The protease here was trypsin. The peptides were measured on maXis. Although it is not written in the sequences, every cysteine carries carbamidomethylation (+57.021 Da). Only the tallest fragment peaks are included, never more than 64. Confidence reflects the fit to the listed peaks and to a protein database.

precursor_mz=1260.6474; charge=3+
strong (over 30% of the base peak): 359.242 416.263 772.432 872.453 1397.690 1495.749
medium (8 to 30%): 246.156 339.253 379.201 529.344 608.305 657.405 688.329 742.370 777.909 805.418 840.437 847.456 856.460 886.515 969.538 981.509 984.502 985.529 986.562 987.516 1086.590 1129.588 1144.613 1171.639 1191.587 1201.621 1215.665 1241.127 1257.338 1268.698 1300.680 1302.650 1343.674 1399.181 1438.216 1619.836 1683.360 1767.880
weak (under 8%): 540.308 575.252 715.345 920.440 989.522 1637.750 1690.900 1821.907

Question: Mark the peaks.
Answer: y2 (246.156), y3 (359.242), y4 (416.263), y5 (529.344), b5 (575.252), y6 (657.405), b6 (688.329), y7 (772.432), b8 (872.453), y9-NH3 (969.538), b9 (985.529), y9 (986.562), b10 (1086.590), y11 (1171.639), y12 (1300.680), b13 (1343.674), b15 (1619.836), b16 (1690.900), b17 (1821.907)

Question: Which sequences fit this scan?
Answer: AM(+15.99)LQDIAILTGAEYLAMDMSLLVENATIDQLGIAR
Match confidence: high, 99%